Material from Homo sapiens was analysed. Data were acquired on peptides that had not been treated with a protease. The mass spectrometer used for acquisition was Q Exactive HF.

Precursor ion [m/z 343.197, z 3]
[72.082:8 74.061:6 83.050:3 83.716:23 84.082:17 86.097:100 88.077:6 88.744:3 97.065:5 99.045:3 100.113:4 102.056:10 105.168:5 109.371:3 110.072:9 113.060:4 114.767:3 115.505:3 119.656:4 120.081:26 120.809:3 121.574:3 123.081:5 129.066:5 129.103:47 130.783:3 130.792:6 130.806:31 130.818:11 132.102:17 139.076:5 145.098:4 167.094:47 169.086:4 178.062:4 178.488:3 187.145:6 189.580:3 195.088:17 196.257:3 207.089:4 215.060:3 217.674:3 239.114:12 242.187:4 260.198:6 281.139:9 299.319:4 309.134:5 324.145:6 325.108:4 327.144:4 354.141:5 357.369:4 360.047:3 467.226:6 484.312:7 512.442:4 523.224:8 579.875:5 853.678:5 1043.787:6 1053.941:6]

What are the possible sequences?
  THDLKTLSL, probable, 95%

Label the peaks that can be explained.
74.061 -> a1 | 84.082 -> imm(K-NH3) | 86.097 -> imm(L/I) | 110.072 -> imm(H) | 132.102 -> y1 | 239.114 -> b2 | 354.141 -> b3 | 467.226 -> b4

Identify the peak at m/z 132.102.
Identity of m/z 132.102: y1 - the last residue (L), charge 1+.

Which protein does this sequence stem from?
Cleavage and polyadenylation specificity factor subunit 1 (CPSF1, Q10570), residues 112 to 120.